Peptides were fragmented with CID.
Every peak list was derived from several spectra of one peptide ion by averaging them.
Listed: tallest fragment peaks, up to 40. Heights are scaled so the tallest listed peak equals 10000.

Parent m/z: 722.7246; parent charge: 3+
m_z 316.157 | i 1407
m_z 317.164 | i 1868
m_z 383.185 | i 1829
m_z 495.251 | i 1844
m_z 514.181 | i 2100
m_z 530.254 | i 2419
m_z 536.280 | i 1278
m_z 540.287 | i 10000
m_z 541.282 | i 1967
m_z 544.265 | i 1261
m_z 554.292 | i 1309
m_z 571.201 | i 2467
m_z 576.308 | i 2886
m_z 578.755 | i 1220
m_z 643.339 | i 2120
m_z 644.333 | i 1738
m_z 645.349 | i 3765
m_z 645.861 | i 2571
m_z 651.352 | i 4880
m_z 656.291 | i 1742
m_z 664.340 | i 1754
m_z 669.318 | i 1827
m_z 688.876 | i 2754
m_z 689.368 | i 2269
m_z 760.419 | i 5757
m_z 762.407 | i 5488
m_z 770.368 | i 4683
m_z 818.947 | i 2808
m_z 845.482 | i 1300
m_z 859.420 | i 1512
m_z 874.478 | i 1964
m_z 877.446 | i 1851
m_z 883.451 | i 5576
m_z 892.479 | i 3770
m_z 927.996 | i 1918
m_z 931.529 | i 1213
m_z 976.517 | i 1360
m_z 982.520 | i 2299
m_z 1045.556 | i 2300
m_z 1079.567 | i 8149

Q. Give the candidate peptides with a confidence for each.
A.
* VDPAFLFSPLPVLTDEIHR, probability 99%

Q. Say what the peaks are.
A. 316.157 -> int. PAF | 383.185 -> b4 | 495.251 -> int. FLFS | 530.254 -> b5 | 536.280 -> y4-H2O | 540.287 -> y9++ | 554.292 -> y4 | 576.308 -> int. PAFLF | 643.339 -> b6 | 644.333 -> b6 isotope | 645.349 -> y11++ | 645.861 -> y11++ isotope | 651.352 -> y17+++ | 669.318 -> y5 | 688.876 -> y12++ | 689.368 -> y12++ isotope | 762.407 -> y13++ | 770.368 -> y6 | 818.947 -> y14++ | 859.420 -> b8-H2O | 877.446 -> b8 | 883.451 -> y7 | 892.479 -> y15++ | 927.996 -> y16++ | 976.517 -> y17++ | 982.520 -> y8 | 1079.567 -> y9